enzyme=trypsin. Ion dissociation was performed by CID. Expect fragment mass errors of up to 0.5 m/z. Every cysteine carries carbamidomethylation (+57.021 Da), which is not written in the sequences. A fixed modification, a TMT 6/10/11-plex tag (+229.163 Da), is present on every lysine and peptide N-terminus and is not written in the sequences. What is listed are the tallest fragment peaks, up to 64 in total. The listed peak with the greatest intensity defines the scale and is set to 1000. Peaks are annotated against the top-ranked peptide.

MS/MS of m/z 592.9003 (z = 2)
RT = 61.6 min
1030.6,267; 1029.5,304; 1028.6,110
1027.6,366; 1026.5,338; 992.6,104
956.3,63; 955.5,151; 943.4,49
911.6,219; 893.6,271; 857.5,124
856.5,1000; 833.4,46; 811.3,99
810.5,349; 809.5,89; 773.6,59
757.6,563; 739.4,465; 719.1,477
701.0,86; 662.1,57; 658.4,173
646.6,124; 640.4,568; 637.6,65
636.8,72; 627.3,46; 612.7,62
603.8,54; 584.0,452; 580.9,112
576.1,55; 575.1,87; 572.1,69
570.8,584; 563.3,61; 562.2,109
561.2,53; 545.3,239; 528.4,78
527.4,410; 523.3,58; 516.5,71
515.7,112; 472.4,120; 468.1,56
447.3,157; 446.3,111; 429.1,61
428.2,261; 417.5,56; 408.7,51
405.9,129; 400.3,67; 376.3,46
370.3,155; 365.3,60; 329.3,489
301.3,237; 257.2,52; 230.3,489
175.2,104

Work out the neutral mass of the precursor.
1183.786 Da, i.e. (m/z − 1.00728) × 2.

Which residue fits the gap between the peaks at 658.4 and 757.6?
Measured gap 99.2 versus residue mass 99.1: a match to valine (V).

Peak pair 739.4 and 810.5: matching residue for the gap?
The gap comes to 71.1. The residue that fits is alanine (A), residue mass 71.0.

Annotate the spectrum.
mz,ion
175.2,y1
257.2,y2-NH3
301.3,a1
329.3,b1
400.3,a2
428.2,b2
446.3,y4
527.4,b3
545.3,y5
584.0,p-H2O++
640.4,b4
658.4,y6
739.4,b5
757.6,y7
810.5,b6
811.3,b6 M+1
856.5,y8
857.5,y8 M+1
893.6,b7-H2O
911.6,b7
992.6,b8-H2O

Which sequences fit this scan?
1. VVVLVATVR | secure, 99%